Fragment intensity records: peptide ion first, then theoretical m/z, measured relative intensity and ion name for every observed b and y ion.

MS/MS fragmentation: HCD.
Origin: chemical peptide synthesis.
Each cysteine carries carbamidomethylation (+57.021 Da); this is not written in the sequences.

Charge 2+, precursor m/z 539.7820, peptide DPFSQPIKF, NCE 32
294.1812;100 [y2] 504.3181;79 [y4] 213.0870;52 [b2] 719.4086;40 [y6] 866.4771;35 [y7] 360.1554;32 [b3] 482.2686;29 [y8 2+] 575.2460;25 [b5] 166.0863;18 [y1] 447.1874;16 [b4]
672.2988;8 [b6] 785.3828;8 [b7] 407.2653;5 [y3] 632.3766;4 [y5] 433.7422;2 [y7 2+] 963.5298;1 [y8] 913.4778;1 [b8] 316.6920;1 [y5 2+]

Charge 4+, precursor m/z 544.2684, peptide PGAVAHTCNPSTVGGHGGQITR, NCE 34
631.3522;100 [y6] 633.8311;87 [y13 2+] 693.0046;64 [y21 3+] 882.4540;59 [y9] 634.3307;54 [b7] 441.7307;52 [y9 2+] 384.7092;52 [y7 2+] 454.7058;34 [b9 2+] 155.0815;33 [b2] 267.1452;32 [b6 2+]
491.2649;30 [y10 2+] 541.7887;28 [y11 2+] 585.3047;28 [y12 2+] 226.1186;27 [b3] 574.3307;24 [y5] 533.2831;23 [b6] 175.1190;21 [y1] 317.6690;20 [b7 2+] 422.8898;20 [y13 3+] 396.2242;20 [b5]
593.6166;18 [y17 3+] 690.8525;17 [y14 2+] 821.3917;17 [y16 2+] 673.9974;16 [y20 3+] 825.4326;16 [y8] 413.2199;15 [y8 2+] 981.5225;15 [y10] 617.2956;15 [y18 3+] 908.4043;15 [b9] 397.6843;13 [b8 2+]
768.4111;13 [y7] 770.8679;12 [y15 2+] 325.1870;12 [b4] 1082.5702;11 [y11] 650.3184;9 [y19 3+] 503.2322;8 [b10 2+] 889.9212;8 [y17 2+] 515.2405;7 [b16 3+] 794.3614;7 [b8] 276.1666;7 [y2]
546.7482;6 [b11 2+] 389.2507;6 [y3] 1266.6549;6 [y13] 675.3170;5 [b14 2+] 1169.6022;4 [y12] 597.2720;4 [b12 2+] 547.9302;3 [y16 3+] 667.3183;3 [b21 3+] 772.3572;2 [b16 2+] 925.4398;2 [y18 2+]
514.2477;2 [y15 3+] 1380.6979;2 [y14] 517.3093;2 [y4]

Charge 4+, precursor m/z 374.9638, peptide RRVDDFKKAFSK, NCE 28
321.6695;100 [b5 2+] 459.2512;32 [b7 2+] 452.2504;32 [y4] 264.1561;25 [b4 2+] 349.2016;22 [b8 3+] 234.1448;19 [y2] 580.3453;15 [y5] 381.2133;14 [y3] 450.9141;13 [b11 3+] 147.1128;13 [y1]
428.2580;12 [y7 2+] 372.8806;11 [b9 3+] 395.2037;9 [b6 2+] 421.9034;6 [b10 3+] 290.6763;6 [y5 2+] 523.2987;4 [b8 2+] 558.8173;4 [b9 2+] 642.3318;3 [b5] 354.7238;3 [y6 2+] 527.3049;2 [b4]
708.4403;2 [y6] 306.5032;1 [b7 3+] 157.1084;1 [b2 2+]

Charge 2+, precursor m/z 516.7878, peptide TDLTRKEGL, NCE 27
408.7505;100 [y7 2+] 422.7298;33 [b7 2+] 816.4938;31 [y7] 703.4097;30 [y6] 466.2640;29 [y8 2+] 217.0819;26 [b2] 451.2405;19 [b8 2+] 715.4097;13 [b6] 189.1234;7 [y2] 602.3621;7 [y5]
931.5208;7 [y8] 844.4523;7 [b7] 352.2085;5 [y6 2+] 330.1660;5 [b3] 587.3148;5 [b5] 446.2609;5 [y4] 132.1019;4 [y1] 318.1660;2 [y3] 431.2137;2 [b4] 901.4738;1 [b8]
358.2085;1 [b6 2+]

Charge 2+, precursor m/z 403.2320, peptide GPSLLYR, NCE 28
651.3824;100 [y5] 451.2664;61 [y3] 564.3504;35 [y4] 374.7213;28 [y6 2+] 155.0815;25 [b2] 338.1823;24 [y2] 242.1135;18 [b3] 175.1190;11 [y1] 355.1976;2 [b4]

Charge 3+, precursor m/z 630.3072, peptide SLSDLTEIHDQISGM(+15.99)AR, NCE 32
844.8990;100 [y15 2+] 201.1234;58 [b2] 687.3275;47 [y12 2+] 1030.4735;37 [y9] 515.7404;33 [y9 2+] 893.4146;29 [y8] 743.8696;27 [y13 2+] 572.2824;26 [y10 2+] 537.2449;25 [y5] 801.3831;24 [y14 2+]
778.3876;16 [y7] 636.8037;12 [y11 2+] 175.1190;11 [y1] 650.3290;11 [y6] 1143.5575;10 [y10] 288.1554;9 [b3] 403.1823;7 [b4] 450.2129;5 [y4] 1272.6001;4 [y11] 1373.6478;3 [y12]
246.1561;3 [y2] 1239.5852;2 [b11]

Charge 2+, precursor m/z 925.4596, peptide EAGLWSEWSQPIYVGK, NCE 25
676.4028;100 [y6] 204.1343;87 [y2] 1293.6473;72 [y11] 891.4935;56 [y8] 466.2660;56 [y4] 1077.5728;53 [y9] 303.2027;52 [y3] 557.2719;37 [b5] 371.1925;33 [b4] 1479.7267;28 [y12]
258.1085;26 [b3] 1206.6154;25 [y10] 804.4614;17 [y7] 773.3464;17 [b7] 1174.5164;17 [b10] 959.4258;16 [b8] 740.3670;13 [y12 2+] 644.3038;13 [b6] 1046.4578;7 [b9] 147.1128;5 [y1]
1384.6532;5 [b12] 1646.7849;4 [b14] 579.3501;3 [y5] 825.4197;3 [y14 2+] 1547.7166;3 [b13] 201.0870;1 [b2] 796.9090;1 [y13 2+] 860.9383;1 [y15 2+]